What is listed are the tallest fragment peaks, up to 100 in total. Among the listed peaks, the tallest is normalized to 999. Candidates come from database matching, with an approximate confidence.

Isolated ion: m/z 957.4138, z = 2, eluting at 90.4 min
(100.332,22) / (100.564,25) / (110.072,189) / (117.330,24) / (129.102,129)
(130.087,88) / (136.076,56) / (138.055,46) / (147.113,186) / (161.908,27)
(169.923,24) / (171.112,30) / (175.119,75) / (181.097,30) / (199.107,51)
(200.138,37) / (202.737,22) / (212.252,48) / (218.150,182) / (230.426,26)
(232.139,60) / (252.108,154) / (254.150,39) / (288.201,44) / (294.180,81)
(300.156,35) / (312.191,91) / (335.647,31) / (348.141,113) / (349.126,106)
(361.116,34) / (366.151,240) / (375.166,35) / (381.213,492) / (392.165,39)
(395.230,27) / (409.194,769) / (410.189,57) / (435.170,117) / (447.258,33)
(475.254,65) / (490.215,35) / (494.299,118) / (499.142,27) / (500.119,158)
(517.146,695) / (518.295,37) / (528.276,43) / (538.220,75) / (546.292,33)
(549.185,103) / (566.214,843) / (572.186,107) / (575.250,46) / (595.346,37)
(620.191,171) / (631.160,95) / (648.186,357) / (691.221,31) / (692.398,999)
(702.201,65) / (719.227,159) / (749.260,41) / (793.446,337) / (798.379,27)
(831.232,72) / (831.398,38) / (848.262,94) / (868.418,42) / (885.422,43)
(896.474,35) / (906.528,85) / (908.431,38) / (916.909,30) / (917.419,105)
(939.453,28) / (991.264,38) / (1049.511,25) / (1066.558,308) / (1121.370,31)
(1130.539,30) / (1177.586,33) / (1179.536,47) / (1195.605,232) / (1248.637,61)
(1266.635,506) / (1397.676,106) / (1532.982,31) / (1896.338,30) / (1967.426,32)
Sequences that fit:
  HNNC(+47.98)MAEC(+57.02)LTPTIYAK (good, 90%)
Modified residues: trioxidation on C4 and carbamidomethylation on C8; Mass error: +0.7 ppm; Matched intensity: 67%; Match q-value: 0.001; From protein: Creatine kinase S-type, mitochondrial (Ckmt2, Q6P8J7); Residues: 60-75; Order taken from the database: H1-N2
Explained peaks:
110.072,imm H
129.102,y1-H2O
130.087,y1-NH3
136.076,imm Y
147.113,y1
171.112,int TP-CO
181.097,int TP-H2O
199.107,int TP
200.138,y2-H2O
218.150,y2
252.108,b2
294.180,int LTP-H2O
300.156,int TPT
312.191,int LTP
348.141,b3-H2O
349.126,b3-NH3
361.116,int AEC(+57.02)
366.151,b3
381.213,y3
475.254,int PTIY
494.299,y4
500.119,b4-NH3
517.146,b4
546.292,int PTIYA
595.346,y5
620.191,a5
631.160,b5-NH3
648.186,b5
692.398,y6
702.201,b6-NH3
719.227,b6
793.446,y7
831.232,b7-NH3
848.262,b7
906.528,y8
991.264,b8-NH3
1066.558,y9
1177.586,y10-H2O
1195.605,y10
1248.637,y11-H2O
1266.635,y11
1397.676,y12

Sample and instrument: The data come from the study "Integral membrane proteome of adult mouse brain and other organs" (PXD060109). The origin of the sample is Mus musculus. Recorded for this sample: genotype: wild type; material: heart; extract: integral membrane fraction (carbonate-extracted); time: adult. Proteolysis was carried out with trypsin.